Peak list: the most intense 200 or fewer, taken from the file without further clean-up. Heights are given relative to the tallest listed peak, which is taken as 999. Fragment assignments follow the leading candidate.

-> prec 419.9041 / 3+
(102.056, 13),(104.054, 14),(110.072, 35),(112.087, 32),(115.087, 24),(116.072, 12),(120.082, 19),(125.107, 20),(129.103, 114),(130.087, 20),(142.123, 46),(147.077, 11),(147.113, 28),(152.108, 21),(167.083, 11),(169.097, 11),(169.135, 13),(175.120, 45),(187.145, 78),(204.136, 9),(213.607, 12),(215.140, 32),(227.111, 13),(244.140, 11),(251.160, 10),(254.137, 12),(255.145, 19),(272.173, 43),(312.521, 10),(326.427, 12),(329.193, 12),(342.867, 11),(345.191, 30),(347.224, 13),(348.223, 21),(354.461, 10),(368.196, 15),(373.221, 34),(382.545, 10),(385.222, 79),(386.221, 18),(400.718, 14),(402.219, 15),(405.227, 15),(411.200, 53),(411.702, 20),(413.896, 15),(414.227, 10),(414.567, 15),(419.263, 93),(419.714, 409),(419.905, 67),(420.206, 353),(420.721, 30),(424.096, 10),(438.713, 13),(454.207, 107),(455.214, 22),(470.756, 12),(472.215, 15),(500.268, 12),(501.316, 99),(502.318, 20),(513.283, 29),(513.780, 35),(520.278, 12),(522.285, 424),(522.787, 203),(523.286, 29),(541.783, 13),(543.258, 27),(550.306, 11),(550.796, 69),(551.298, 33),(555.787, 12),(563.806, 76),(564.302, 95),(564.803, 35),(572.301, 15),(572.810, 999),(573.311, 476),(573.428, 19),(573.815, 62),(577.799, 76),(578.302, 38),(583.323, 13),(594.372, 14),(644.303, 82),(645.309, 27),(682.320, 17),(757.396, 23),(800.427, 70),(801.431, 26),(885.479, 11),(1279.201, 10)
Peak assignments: y1 = 175.120; y2 = 272.173; y3 = 373.221; y4 = 501.316; y4(2+) = 251.160; y7 = 800.427; y7(2+) = 400.718; y9(2+) = 522.285; y10(2+) = 572.810; b2 = 215.140; b8 = 885.479; y2-NH3 = 255.145; y9-H2O(2+) = 513.283; y10-H2O(2+) = 563.806; y10-NH3(2+) = 564.302; a2 = 187.145; parent-H2O(3+) = 413.896; parent(3+) = 419.905; int. SR = 244.140; int. TSR = 345.191; imm R-NH3 = 112.087; parent-H2O(3+) 13C = 414.227; y4 13C = 502.318; y9-H2O(2+) 13C = 513.780; y9(2+) 13C = 522.787; y9(2+) 13C2 = 523.286; y10-NH3(2+) 13C = 564.803; y10(2+) 13C = 573.311; y10(2+) 13C2 = 573.815; y7 13C = 801.431
Sequence: LTSRPSDKTPR
P(correct): 99%
Mods: none | Elemental formula: C52H92N18O18 | Calculated mass: 1256.6837 Da | Error: +5.4 ppm | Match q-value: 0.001 | Protein match: Carbon monoxide dehydrogenase (SAMN02745219_00981, A0A1M6DNC7) | Location: 9-19 | Observed mass: 1256.690 Da

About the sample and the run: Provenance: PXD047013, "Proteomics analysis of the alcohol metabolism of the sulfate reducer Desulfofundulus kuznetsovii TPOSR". The material is from Desulfofundulus sp. TPOSR. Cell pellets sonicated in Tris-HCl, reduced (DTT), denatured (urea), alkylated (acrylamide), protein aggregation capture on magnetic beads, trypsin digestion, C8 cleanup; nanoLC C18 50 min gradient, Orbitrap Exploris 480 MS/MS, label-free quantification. Enzyme used for proteolysis: trypsin. Note that the data were acquired on Orbitrap Exploris 480 with HCD fragmentation.